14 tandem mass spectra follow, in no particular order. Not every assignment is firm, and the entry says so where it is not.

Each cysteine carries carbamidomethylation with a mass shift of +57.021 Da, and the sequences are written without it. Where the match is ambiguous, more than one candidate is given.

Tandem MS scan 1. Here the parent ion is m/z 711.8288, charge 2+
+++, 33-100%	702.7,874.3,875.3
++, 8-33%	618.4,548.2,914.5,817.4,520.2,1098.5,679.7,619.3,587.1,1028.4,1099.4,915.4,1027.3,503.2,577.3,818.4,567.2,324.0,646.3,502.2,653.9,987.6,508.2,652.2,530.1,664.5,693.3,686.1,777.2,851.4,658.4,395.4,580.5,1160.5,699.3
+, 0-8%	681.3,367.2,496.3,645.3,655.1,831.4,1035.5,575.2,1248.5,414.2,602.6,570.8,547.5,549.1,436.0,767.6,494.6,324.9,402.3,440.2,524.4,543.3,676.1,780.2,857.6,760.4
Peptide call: DAHAIM[Oxidation]EAAFSSR via the M+1 peak
Probability correct: 0.99
Competing matches: none in contention
Elemental formula: C59H92N18O21S
Neutral mass: 1421.643 Da (M+1 peak)
Annotated peaks: 324.0: b3, 367.2: a4, 496.3: y4, 508.2: b5, 567.2: y5, 618.4: y11++, 653.9: y12++, 914.5: y8, 915.4: y8 iso1, 1027.3: y9, 1098.5: y10, 1099.4: y10 iso1, 1160.5: b11

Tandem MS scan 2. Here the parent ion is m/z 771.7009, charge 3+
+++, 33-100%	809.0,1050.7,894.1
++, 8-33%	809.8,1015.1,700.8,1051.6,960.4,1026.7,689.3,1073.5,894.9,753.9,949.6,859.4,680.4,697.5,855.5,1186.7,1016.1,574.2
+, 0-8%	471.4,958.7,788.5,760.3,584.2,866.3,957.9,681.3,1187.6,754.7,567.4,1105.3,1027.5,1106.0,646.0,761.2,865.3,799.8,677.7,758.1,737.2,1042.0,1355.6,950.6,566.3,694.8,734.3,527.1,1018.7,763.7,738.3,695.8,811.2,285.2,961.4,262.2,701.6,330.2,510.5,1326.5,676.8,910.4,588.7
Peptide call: NVANQGLPTQN[Deamidated]GVTHFEAGDSR
Probability correct: 0.60
Competing matches: none in contention
Neutral mass: 2312.081 Da
Annotated peaks: 262.2: y2, 285.2: b3, 527.1: b5, 566.3: b6-H2O, 584.2: b6, 646.0: y12++, 680.4: b7-NH3, 681.3: b7-NH3 iso1, 689.3: b14-H2O++, 697.5: b7, 700.8: y20+++ or y13-H2O++, 760.3: y14++, 809.0: y15++, 894.1: y17++, 957.9: y18++, 960.4: b19-H2O++ or b19-NH3++, 1015.1: y19++, 1026.7: b20++, 1050.7: y20++

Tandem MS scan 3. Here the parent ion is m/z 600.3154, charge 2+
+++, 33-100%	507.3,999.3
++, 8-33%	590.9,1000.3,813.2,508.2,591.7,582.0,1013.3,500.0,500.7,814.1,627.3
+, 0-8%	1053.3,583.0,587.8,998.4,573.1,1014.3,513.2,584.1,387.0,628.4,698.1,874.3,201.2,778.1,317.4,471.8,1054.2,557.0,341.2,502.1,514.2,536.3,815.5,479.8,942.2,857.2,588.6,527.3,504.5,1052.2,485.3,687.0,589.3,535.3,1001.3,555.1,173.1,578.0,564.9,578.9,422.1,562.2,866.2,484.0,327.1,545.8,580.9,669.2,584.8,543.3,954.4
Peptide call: SIGEN[Deamidated]ANPVAVK
Probability correct: 0.98
Competing matches: none in contention
Elemental formula: C51H86N14O19
Neutral mass: 1198.616 Da
Annotated peaks: 173.1: a2, 387.0: b4, 484.0: b5-H2O, 500.0: y10++, 502.1: b5, 513.2: y5, 555.1: b6-H2O, 573.1: b6, 590.9: p-H2O++, 627.3: y6, 628.4: y6 iso1, 669.2: b7-H2O, 687.0: b7, 698.1: y7, 813.2: y8, 814.1: y8 iso1, 866.2: b9-NH3, 942.2: y9, 954.4: b10, 999.3: y10, 1000.3: y10 iso1, 1053.3: b11, 1054.2: b11 iso1

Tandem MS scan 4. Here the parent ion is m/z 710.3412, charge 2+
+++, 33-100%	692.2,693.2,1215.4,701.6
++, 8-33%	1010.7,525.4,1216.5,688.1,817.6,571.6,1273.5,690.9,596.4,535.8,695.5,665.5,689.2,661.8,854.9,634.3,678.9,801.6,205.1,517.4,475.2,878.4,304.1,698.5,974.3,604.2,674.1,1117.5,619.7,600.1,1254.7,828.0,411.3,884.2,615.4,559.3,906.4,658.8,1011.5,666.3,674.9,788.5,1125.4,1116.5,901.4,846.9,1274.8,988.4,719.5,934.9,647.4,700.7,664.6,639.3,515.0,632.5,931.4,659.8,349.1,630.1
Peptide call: SGEAENLSLSQVW
Probability correct: 0.99
Competing matches: none in contention
Elemental formula: C61H94N16O23
Neutral mass: 1418.668 Da
Annotated peaks: 205.1: y1, 304.1: y2, 632.5: y5, 701.6: p-H2O++, 719.5: y6, 788.5: b8, 901.4: b9, 988.4: b10, 1116.5: b11, 1215.4: b12, 1216.5: b12 iso1

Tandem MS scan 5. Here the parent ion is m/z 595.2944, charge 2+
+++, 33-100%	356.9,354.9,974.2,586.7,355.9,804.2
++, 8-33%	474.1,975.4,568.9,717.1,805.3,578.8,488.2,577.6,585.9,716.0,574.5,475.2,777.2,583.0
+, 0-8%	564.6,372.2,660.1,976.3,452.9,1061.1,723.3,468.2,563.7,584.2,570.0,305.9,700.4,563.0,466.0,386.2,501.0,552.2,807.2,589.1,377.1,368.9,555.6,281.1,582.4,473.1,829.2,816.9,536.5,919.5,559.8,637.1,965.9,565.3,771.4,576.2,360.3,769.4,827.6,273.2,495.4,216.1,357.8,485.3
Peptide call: SQGLSQDPTTR
Probability correct: 0.99
Competing matches: none in contention
Elemental formula: C47H80N16O20
Neutral mass: 1188.574 Da
Annotated peaks: 368.9: b4-NH3, 377.1: y3, 386.2: b4, 473.1: b5, 474.1: y4, 475.2: y4 iso1, 488.2: y9++, 583.0: b6-H2O, 585.9: p-H2O++, 589.1: y5, 716.0: b7, 717.1: y6, 804.2: y7, 805.3: y7 iso1, 974.2: y9, 975.4: y9 iso1

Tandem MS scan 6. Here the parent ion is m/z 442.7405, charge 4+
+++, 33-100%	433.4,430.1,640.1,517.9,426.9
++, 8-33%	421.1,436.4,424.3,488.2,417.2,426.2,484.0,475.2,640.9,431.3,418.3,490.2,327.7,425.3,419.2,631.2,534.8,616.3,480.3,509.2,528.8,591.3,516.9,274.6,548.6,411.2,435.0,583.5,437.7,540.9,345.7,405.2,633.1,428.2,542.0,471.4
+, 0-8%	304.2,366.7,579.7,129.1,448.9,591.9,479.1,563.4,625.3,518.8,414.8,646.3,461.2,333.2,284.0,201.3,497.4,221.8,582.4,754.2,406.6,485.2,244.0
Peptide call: RFPSPSKPHSQVSSPK via the M+2 peak
Probability correct: 0.99
Competing matches: none in contention
Elemental formula: C78H124N24O23
Neutral mass: 1766.933 Da (M+2 peak)
Annotated peaks: 244.0: y2, 304.2: b2, 345.7: b9+++, 366.7: y7++, 426.9: y12+++ or y8-NH3++, 484.0: y9++, 488.2: b4, 517.9: b9++, 540.9: b15+++, 591.3: y11++, 625.3: b11++, 640.1: y12++

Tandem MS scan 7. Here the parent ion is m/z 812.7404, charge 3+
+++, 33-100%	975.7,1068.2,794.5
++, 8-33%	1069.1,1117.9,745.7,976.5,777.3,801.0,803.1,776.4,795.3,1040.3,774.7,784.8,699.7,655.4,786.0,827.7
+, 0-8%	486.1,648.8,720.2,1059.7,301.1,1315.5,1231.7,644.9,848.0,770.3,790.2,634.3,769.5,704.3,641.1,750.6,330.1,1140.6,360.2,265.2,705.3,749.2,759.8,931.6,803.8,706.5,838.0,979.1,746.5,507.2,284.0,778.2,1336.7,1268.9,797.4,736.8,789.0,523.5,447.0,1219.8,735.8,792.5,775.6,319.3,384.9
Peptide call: NSVGQPSLLDQEVPDHETVVSGK via the M+1 peak
Probability correct: 0.55
Competing matches: none in contention
Neutral mass: 2435.199 Da (M+1 peak)
Annotated peaks: 284.0: b3-NH3, 301.1: b3, 360.2: y7++, 486.1: b5, 648.8: y12++, 745.7: y21+++, 770.3: y14++, 774.7: y22+++, 975.7: y18++, 1068.2: y20++ or y10, 1117.9: y21++

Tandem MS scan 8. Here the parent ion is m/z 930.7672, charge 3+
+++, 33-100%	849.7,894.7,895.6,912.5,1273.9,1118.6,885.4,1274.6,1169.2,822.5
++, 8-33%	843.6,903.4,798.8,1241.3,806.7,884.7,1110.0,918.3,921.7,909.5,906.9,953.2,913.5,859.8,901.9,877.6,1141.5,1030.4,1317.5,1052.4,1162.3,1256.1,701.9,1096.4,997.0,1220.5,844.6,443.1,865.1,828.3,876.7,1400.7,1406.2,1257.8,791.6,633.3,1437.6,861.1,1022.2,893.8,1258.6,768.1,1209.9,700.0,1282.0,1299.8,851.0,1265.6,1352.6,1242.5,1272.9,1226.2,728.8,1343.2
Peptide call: NEPITLEHQNNM[Oxidation]SGGEHPGVDLQEK via the M+1 peak
Probability correct: 0.65
Competing matches: NEPITLEHQNN[Deamidated]M[Oxidation]SGGEHPGVDLQEK, 0.10; NEPITLEHQN[Deamidated]NM[Oxidation]SGGEHPGVDLQEK, 0.05
Deamidation and a 13C precursor both add about 1 Da.
Neutral mass: 2789.280 Da (M+1 peak)
Annotated peaks (first sequence): 633.3: y12++, 791.6: b14++, 849.7: y23+++, 884.7: b16++, 885.4: y8, 953.2: b17++, 997.0: y18++, 1030.4: b19++, 1257.8: b23++, 1265.6: y12, 1273.9: y23++, 1352.6: y13, 1437.6: b12

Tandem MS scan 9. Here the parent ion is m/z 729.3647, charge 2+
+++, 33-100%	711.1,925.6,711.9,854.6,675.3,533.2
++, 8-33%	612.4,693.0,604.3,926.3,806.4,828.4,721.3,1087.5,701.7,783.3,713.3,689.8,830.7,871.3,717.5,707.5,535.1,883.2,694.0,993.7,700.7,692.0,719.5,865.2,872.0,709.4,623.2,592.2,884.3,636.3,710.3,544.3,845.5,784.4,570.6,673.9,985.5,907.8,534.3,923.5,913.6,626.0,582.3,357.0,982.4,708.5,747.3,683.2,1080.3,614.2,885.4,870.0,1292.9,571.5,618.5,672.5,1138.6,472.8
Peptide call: IEQVELAAAGN[Deamidated]GER
Probability correct: 0.90
Competing matches: none in contention
Elemental formula: C60H100N18O24
Neutral mass: 1456.715 Da
Annotated peaks: 533.2: y5, 534.3: y5 iso1, 544.3: y11++, 582.3: b5-NH3, 604.3: y6, 675.3: y7, 783.3: b7, 784.4: b7 iso1, 854.6: b8, 925.6: b9, 982.4: b10, 1087.5: y11

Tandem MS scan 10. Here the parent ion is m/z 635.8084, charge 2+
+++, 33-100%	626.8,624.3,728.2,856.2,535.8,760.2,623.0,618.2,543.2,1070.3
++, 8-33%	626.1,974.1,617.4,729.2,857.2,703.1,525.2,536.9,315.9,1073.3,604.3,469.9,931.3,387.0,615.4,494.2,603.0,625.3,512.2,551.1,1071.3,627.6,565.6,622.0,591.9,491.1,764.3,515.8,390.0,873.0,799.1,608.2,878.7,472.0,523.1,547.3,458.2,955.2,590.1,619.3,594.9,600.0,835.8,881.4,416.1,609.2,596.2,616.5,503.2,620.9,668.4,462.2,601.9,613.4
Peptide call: TVDVGAPQLSM[Oxidation]H
Probability correct: 0.98
Competing matches: none in contention
Elemental formula: C53H87N15O19S
Neutral mass: 1269.602 Da
Annotated peaks: 315.9: b3, 387.0: a4, 390.0: y3, 472.0: b5, 503.2: y4, 535.8: y10++, 543.2: b6, 626.8: p-H2O++, 728.2: y6, 729.2: y6 iso1, 799.1: y7, 856.2: y8, 857.2: y8 iso1, 881.4: b9, 955.2: y9, 1070.3: y10, 1071.3: y10 iso1

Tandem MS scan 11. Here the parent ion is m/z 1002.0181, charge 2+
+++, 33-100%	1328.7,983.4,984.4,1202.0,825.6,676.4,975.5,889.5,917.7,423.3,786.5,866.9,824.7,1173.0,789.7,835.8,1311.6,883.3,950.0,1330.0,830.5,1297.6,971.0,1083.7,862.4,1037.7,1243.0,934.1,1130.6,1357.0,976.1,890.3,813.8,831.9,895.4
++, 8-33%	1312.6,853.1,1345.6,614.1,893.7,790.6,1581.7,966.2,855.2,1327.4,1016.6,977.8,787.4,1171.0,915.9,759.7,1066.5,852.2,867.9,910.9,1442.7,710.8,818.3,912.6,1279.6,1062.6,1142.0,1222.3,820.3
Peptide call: M[Oxidation]NIADNPTNVQLPGVYIK
Probability correct: 0.90
Competing matches: none in contention
Elemental formula: C88H143N23O28S
Neutral mass: 2002.022 Da
Annotated peaks: 423.3: y3, 676.4: y6, 789.7: y7, 917.7: y8, 1016.6: y9, 1130.6: y10, 1328.7: y12, 1442.7: y13

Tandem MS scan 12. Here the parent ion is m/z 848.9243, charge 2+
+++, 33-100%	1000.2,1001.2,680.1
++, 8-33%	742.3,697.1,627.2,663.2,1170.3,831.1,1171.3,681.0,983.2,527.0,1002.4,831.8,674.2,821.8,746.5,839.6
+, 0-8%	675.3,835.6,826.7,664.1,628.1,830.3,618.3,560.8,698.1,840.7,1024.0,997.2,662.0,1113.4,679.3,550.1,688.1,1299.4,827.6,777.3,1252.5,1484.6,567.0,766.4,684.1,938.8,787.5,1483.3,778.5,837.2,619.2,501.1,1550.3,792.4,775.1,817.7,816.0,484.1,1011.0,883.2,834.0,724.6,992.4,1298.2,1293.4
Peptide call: NVANQGLPTQNGVTHF
Probability correct: 0.99
Competing matches: none in contention
Elemental formula: C73H113N23O24
Neutral mass: 1695.834 Da
Annotated peaks: 527.0: b5, 567.0: b6-NH3, 674.2: y6, 679.3: b7-H2O, 680.1: b7-NH3, 681.0: b7-NH3 iso1, 697.1: b7, 698.1: b7 iso1, 742.3: y14++, 777.3: b8-NH3, 839.6: p-H2O++, 983.2: y9-NH3, 1000.2: y9, 1001.2: y9 iso1, 1113.4: y10, 1170.3: y11, 1171.3: y11 iso1, 1293.4: b13

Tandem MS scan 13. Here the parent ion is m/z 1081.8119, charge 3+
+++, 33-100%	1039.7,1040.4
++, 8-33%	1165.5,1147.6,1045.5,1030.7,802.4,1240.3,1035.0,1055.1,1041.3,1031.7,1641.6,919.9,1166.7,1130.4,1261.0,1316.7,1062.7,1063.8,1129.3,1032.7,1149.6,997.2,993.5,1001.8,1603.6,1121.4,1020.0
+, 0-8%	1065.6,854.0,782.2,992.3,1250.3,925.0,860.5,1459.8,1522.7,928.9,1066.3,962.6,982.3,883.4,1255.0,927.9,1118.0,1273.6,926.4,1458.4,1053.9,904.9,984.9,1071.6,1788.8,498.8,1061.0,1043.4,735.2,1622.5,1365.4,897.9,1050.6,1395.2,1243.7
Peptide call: LDATSQFSESVPSSSVEQLEEGGGDNGDSGTR via the M+1 peak
Probability correct: 0.90
Competing matches: none in contention
Elemental formula: C130H204N38O59
Neutral mass: 3242.414 Da (M+1 peak)
Annotated peaks: 992.3: y11, 997.2: b19++, 1030.7: y21-H2O++, 1039.7: y21++, 1066.3: b10, 1121.4: y12, 1147.6: b11-H2O, 1165.5: b11, 1166.7: b11 iso1, 1250.3: y13, 1603.6: y16-NH3, 1788.8: y18-H2O

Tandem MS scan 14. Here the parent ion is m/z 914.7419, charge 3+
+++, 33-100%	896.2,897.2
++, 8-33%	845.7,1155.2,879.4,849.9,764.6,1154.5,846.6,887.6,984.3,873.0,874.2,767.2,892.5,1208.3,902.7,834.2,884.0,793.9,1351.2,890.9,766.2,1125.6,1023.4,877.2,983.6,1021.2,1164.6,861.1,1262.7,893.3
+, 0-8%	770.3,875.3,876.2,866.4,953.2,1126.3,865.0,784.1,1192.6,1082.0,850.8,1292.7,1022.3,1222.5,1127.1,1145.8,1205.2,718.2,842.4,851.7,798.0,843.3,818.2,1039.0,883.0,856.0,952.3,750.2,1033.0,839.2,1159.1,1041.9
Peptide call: ASSSTGDAVTEVSKDDGLEEEAETDAK via the M+1 peak
Probability correct: 0.85
Competing matches: none in contention
Elemental formula: C109H177N29O53
Neutral mass: 2741.204 Da (M+1 peak)
Annotated peaks: 861.1: b18++, 890.9: y26+++, 892.5: y8, 893.3: y8 iso1, 983.6: y18++, 1021.2: y9, 1022.3: y9 iso1, 1033.0: y19++, 1154.5: y22++ or b23++, 1192.6: b13, 1262.7: b25++

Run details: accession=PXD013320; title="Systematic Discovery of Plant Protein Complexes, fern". Species: Ceratopteris richardii. The digesting enzyme was trypsin. What were the spectra measured on? Orbitrap Fusion. Fragment tolerance: 0.5 m/z.